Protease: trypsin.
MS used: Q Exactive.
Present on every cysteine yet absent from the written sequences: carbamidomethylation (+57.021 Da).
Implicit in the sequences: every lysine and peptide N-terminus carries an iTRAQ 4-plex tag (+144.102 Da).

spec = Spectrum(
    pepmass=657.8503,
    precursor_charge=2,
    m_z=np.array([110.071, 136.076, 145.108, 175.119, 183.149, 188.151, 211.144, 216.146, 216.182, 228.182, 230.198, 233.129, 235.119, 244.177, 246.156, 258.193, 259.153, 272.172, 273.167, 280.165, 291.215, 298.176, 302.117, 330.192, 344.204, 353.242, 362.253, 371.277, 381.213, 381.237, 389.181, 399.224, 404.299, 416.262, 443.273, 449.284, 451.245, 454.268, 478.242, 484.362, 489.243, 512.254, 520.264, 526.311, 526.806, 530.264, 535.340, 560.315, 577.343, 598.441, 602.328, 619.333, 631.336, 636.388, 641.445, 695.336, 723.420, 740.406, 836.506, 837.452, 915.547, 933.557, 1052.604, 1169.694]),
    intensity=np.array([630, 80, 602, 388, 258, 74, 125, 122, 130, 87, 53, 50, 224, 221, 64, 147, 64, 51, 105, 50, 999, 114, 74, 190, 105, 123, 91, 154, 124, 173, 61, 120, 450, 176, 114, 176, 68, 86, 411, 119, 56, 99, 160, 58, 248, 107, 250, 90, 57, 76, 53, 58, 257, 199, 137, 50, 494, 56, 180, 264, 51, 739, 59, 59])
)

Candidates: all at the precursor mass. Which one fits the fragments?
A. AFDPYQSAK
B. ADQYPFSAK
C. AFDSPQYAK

A

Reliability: secure
Identified fragments: imm Y = 136.076 | tag ion = 145.108 | a1 = 188.151 | b1 = 216.146 | y1 = 291.215 | y2 = 362.253 | int PYQ = 389.181 | y3 = 449.284 | b3 = 478.242 | y4-NH3 = 560.315 | y4 = 577.343 | y5 = 740.406 | y6 = 837.452